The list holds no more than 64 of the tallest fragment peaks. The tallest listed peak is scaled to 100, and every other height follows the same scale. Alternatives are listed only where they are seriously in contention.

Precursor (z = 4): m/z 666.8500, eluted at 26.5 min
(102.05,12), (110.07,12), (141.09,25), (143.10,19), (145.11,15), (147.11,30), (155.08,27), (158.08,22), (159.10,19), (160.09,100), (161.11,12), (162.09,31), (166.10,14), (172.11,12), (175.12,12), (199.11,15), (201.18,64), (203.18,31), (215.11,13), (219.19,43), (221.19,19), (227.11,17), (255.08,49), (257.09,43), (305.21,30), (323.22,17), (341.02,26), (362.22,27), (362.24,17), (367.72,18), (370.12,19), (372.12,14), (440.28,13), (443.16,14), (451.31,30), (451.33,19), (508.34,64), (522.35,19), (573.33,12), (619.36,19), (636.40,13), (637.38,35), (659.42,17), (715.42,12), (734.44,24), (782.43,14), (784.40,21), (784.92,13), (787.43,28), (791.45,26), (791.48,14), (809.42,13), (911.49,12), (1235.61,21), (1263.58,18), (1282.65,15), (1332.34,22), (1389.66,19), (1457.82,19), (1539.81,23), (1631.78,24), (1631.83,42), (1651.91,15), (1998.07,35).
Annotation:
  451.31 y1 +K[iTRAQ8plex]
  508.34 y2 +G
  637.38 y3 +E
  734.44 y4 +P
  367.72 y4^2
  791.45 y5 +G
  362.24 b1 +[iTRAQ8plex]-G
  573.33 b3 +PN
  787.43 b5 +VD
  1389.66 b10
  1631.78 b12 +IE
  619.36 y3-H2O
  102.05 immonium E
Proposed peptide: [iTRAQ8plex]-GPNVDM[Oxidation]SRPDIEIEGPEGK[iTRAQ8plex], very high
PTMs: an iTRAQ 8-plex tag on the N-terminus, oxidation on M6 and an iTRAQ 8-plex tag on K19
Chemical formula: C99[13C]14H186N30[15N]2O39S
Bond coverage: 10 of 18
Protein match: AHNAK nucleoprotein (Ahnak, E9Q616)
Location: 2401-2419
Precursor neutral mass: 2663.371 Da

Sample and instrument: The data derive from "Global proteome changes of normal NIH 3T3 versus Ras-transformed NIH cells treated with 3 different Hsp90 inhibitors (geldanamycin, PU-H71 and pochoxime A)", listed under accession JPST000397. The sample is from Mus musculus. Recorded for this sample: material: cultured fibroblast cells; time: 24 h treatment; medium: DMEM with 10% fetal bovine serum; mixed in run: normal NIH-3T3 and Ras-transformed NIH-3T3 cells treated with vehicle (DMSO), geldanamycin, PU-H71 or pochoxime A. Digested with trypsin. The mass spectrometer used for acquisition was TripleTOF 5600.